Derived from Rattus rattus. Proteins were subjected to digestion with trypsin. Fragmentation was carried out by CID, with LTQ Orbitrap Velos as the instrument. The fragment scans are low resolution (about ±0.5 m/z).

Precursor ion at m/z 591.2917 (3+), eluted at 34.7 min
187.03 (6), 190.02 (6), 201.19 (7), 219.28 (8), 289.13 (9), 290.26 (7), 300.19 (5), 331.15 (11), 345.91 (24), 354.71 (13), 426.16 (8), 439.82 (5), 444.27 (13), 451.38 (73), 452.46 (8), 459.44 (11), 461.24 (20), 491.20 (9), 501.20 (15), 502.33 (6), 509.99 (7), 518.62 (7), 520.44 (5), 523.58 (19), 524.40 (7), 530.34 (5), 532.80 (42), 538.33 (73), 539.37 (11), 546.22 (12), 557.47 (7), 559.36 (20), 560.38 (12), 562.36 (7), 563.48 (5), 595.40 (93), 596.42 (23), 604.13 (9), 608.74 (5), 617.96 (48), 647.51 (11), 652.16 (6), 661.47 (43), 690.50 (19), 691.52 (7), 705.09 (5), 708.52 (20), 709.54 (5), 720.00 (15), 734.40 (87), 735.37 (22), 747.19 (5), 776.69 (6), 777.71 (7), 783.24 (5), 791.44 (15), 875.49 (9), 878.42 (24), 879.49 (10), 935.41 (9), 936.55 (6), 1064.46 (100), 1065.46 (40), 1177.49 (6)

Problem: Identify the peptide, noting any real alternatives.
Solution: [Acetyl]-M[Oxidation]DRLC[Carbamidomethyl]GSGELGSK[iTRAQ8plex]
Assignment confidence: confident

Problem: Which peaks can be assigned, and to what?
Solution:
190.02: b1
354.71: y4++
439.82: b7++
444.27: b3-NH3
451.38: y1
452.46: y1 M+1
459.44: b8-H2O++
461.24: b3
491.20: y7++
532.80: b9++
538.33: y2
539.37: y2 M+1
595.40: y3
596.42: y3 M+1
617.96: b11++
647.51: y10-H2O++
661.47: b12++
690.50: y4-H2O
708.52: y4
709.54: y4 M+1
734.40: b5
735.37: b5 M+1
791.44: b6
878.42: b7
879.49: b7 M+1
935.41: b8
936.55: b8 M+1
1064.46: b9
1065.46: b9 M+1
1177.49: b10

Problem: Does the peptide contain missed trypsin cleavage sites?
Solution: The peptide has 1, after R3.

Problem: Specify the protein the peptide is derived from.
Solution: ATP-binding cassette sub-family C member 3 (Abcc3, O88563, Rattus norvegicus), residues 1 to 13; the same sequence is also encoded elsewhere (other genes: 1).

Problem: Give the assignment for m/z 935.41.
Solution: Ion b8 is the peak at m/z 935.41: the first 8 residues (MDRLCGSG), charge 1+.

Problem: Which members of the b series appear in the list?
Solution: b1, b3, b5, b6, b7, b8, b9, b10, b11 and b12.